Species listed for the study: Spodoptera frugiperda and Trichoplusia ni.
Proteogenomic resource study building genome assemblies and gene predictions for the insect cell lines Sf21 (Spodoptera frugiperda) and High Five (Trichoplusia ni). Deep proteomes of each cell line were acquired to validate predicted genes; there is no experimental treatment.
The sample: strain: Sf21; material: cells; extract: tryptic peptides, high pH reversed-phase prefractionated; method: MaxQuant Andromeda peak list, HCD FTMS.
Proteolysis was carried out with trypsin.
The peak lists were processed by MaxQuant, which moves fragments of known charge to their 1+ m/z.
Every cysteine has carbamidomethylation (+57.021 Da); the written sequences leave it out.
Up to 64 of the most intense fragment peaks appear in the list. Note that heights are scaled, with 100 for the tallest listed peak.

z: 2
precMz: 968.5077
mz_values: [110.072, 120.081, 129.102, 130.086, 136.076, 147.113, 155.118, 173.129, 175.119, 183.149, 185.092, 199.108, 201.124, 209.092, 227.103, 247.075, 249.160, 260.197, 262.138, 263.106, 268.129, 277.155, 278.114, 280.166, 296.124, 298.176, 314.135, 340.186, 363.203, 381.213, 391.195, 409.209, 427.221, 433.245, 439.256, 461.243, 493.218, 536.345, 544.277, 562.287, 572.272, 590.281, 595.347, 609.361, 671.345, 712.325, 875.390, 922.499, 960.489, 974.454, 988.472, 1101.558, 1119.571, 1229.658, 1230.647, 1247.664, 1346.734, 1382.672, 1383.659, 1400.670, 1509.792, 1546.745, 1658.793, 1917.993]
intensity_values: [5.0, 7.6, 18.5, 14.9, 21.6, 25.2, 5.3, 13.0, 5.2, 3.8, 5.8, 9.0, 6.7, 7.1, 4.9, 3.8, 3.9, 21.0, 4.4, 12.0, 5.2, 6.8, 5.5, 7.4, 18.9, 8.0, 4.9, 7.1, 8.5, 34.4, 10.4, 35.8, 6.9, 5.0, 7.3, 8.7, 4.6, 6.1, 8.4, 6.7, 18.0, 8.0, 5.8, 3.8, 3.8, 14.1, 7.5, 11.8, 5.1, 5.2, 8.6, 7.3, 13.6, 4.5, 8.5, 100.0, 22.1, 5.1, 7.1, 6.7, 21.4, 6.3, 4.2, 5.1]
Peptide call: EPSLYVPIDRDDYLLK
Estimated confidence: 99%
Runners-up: none
Error: +1.0 ppm
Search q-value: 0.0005
Measured neutral mass: 1935.001 Da
Residues the ladder does not order: E1-P2, P7-D9, R10-D12, Y13-L14
Identified fragments: y1 147.113, y2 260.197, y4 536.345, y7 922.499, y10 1247.664, y11 1346.734, y12 1509.792, b2 227.103, b3 314.135, b4 427.221, b5 590.281, b12 1400.670, y1-H2O 129.102, y1-NH3 130.086, y10-H2O 1229.658, y10-NH3 1230.647, b2-H2O 209.092, b3-H2O 296.124, b4-H2O 409.209, b5-H2O 572.272, b6-H2O 671.345, b14-H2O 1658.793, a2 199.108, a5 562.287, internal SL-CO 173.129, internal PS 185.092, internal SL 201.124, internal LY-CO 249.160, internal LY 277.155, internal PSL-H2O 280.166, internal PSL 298.176, internal PIDRDD 712.325, imm. Y 136.076